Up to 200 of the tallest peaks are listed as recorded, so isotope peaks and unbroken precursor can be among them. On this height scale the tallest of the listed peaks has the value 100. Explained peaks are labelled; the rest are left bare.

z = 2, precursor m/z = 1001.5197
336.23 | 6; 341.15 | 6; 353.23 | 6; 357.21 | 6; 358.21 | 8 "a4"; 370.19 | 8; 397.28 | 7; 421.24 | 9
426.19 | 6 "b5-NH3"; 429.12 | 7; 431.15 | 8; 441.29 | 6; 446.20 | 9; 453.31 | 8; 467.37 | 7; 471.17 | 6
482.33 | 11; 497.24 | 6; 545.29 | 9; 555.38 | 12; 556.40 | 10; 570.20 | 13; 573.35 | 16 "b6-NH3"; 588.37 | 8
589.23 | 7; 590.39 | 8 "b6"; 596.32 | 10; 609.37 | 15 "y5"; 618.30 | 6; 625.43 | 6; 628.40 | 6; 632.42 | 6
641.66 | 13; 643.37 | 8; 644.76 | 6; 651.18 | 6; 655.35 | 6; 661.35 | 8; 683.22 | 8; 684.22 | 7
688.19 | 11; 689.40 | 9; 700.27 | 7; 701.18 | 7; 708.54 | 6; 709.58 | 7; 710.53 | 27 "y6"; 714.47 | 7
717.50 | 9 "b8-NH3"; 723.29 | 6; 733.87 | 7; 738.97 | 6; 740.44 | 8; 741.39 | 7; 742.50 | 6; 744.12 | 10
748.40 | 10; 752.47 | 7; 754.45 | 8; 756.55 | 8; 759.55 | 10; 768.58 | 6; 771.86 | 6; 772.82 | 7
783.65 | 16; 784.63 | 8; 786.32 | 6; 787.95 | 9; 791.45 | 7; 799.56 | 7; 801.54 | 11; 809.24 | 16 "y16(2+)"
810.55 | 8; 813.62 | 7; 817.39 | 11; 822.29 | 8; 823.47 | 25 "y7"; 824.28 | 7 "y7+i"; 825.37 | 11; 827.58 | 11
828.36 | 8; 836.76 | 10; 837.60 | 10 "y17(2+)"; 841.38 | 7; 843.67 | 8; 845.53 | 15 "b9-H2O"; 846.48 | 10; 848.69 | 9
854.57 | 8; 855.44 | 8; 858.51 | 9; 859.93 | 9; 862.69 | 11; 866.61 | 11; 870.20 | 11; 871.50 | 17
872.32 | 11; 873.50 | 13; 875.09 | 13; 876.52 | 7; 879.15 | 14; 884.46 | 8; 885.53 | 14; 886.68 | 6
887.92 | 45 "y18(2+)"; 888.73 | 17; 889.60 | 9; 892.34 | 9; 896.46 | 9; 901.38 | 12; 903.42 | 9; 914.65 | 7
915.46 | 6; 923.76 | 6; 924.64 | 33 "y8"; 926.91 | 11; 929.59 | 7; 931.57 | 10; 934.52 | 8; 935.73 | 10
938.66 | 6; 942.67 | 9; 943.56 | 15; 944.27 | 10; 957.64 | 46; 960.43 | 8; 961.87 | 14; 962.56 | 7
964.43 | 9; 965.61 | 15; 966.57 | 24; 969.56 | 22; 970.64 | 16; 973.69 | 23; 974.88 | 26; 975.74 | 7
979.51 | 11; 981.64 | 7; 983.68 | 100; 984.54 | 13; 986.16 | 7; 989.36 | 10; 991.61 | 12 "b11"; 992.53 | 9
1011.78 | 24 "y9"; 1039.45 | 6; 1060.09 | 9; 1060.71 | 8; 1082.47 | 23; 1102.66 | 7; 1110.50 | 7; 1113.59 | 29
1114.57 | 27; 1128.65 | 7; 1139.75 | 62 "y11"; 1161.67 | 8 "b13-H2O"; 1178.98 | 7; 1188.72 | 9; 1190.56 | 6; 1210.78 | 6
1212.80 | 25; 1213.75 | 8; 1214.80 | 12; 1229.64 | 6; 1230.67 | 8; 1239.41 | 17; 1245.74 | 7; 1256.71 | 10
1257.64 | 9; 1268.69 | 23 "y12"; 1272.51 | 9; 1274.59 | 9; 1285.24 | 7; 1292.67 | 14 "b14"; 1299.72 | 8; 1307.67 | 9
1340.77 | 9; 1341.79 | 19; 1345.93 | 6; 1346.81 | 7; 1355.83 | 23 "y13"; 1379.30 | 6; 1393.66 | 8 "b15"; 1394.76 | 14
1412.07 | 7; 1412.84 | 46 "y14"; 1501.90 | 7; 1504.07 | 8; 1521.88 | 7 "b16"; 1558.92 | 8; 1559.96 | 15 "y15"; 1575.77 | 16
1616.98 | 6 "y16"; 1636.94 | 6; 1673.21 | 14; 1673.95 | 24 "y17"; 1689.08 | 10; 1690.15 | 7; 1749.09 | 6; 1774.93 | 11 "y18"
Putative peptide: NLTGGFGSEGASTLTQQVVK[+8.0142]
Assignment confidence: 0.99
Could also be: none
Mods: a heavy SILAC label on K20; Formula: C79[13C]6H140N22[15N]2O31; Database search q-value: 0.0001; Protein's organism: Staphylococcus aureus; Observed mass: 2001.025 Da; Stretches of unproven order: N1-L2, G10-A11, Q17-K20

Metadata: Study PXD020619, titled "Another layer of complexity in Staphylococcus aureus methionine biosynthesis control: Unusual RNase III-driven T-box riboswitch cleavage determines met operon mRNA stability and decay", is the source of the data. The sample was obtained from Staphylococcus aureus subsp. aureus str. Newman. Digestion enzyme: trypsin. Note that fragmentation was by CID. MS2 resolution: low (0.5 m/z tolerance).